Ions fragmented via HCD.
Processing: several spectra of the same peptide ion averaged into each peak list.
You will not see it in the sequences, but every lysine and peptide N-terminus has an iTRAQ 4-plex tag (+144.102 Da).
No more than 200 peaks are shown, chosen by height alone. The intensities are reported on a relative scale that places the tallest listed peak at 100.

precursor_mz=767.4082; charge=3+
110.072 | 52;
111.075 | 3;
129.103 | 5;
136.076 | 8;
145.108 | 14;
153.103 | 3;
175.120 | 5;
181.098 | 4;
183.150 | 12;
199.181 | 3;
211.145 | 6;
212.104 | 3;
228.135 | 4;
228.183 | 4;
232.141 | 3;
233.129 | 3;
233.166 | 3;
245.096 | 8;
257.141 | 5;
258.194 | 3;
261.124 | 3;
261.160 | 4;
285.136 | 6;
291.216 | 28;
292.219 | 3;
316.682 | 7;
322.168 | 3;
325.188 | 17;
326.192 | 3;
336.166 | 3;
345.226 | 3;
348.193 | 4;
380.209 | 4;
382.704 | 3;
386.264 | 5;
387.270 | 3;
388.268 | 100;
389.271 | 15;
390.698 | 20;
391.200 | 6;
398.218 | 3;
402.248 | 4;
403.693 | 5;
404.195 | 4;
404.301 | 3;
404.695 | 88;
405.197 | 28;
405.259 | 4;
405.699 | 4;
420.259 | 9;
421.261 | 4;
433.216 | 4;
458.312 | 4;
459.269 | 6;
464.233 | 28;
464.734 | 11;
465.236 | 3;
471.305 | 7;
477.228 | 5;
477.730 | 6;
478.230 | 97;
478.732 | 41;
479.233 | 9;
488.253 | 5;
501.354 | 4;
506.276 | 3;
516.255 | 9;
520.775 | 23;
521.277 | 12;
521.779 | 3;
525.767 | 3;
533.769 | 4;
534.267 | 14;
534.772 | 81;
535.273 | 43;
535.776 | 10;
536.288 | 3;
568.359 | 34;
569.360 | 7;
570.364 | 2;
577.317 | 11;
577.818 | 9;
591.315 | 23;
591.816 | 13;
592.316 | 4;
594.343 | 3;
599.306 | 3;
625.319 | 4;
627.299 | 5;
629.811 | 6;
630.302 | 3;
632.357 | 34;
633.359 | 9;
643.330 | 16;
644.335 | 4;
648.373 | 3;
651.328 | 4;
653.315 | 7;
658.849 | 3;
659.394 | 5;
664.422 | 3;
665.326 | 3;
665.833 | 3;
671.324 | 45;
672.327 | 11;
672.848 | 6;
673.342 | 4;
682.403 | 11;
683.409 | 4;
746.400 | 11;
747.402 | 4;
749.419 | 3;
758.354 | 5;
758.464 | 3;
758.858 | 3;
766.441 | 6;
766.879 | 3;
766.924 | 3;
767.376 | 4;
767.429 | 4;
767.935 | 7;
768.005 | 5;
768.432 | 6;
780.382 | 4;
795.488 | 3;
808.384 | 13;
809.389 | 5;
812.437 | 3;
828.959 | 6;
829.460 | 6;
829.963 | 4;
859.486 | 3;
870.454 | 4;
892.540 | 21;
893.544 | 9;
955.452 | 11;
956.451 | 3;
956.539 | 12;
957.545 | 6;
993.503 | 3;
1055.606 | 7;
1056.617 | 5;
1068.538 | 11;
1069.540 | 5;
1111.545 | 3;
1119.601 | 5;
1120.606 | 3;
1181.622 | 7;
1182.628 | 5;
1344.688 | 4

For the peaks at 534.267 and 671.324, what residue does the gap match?
That is a gap of 137.057, so it matches histidine (H) (residue mass 137.059).

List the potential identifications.
SSNTHHFLIYPINPM[+15.9949]PK [99%]

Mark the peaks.
y1 291.216 | y2 388.268 | y4 632.357 | y4++ 316.682 | y5 746.400 | y6 859.486 | y7 956.539 | y8 1119.601 | b1 232.141 | b3 433.216 | b4 534.267 | b5 671.324 | b5++ 336.166 | b6 808.384 | b6++ 404.695 | b7 955.452 | b7++ 478.230 | b8 1068.538 | b8++ 534.772 | b9 1181.622 | b9++ 591.315 | b10 1344.688 | b10++ 672.848 | y3-CH4SO 471.305 | y4-CH4SO 568.359 | y5-CH4SO 682.403 | y6-CH4SO 795.488 | y7-CH4SO 892.540 | y8-CH4SO 1055.606 | b4-H2O 516.255 | b5-H2O 653.315 | b8-H2O++ 525.767 | a4 506.276 | a5 643.330 | a6 780.382 | int(PI-CO) 183.150 | int(PI) 211.145 | int(NP) 212.104 | int(IN) 228.135 | int(YP-CO) 233.129 | int(FL-CO) 233.166 | int(PM[+15.9949]) 245.096 | int(HF-CO) 257.141 | int(YP) 261.124 | int(FL) 261.160 | int(HF) 285.136 | int(PIN) 325.188 | int(HFL) 398.218 | int(YPIN) 488.253 | int(HHFL) 535.273 | Imm-H 110.072 | Imm-Y 136.076 | intact tag 145.108 | Imm-H isotope 111.075 | y1 isotope 292.219 | int(PIN) isotope 326.192 | y2 isotope 389.271 | b6++ isotope 405.197 | b6++ 2nd isotope 405.699 | b7++ isotope 478.732 | b7++ 2nd isotope 479.233 | y4-CH4SO isotope 569.360 | y4-CH4SO 2nd isotope 570.364 | b9++ isotope 591.816 | b9++ 2nd isotope 592.316 | y4 isotope 633.359 | a5 isotope 644.335 | b5 isotope 672.327 | b10++ isotope 673.342 | y5-CH4SO isotope 683.409 | y5 isotope 747.402 | b6 isotope 809.389 | y7-CH4SO isotope 893.544 | b7 isotope 956.451 | y7 isotope 957.545 | y8-CH4SO isotope 1056.617 | b8 isotope 1069.540 | y8 isotope 1120.606 | b9 isotope 1182.628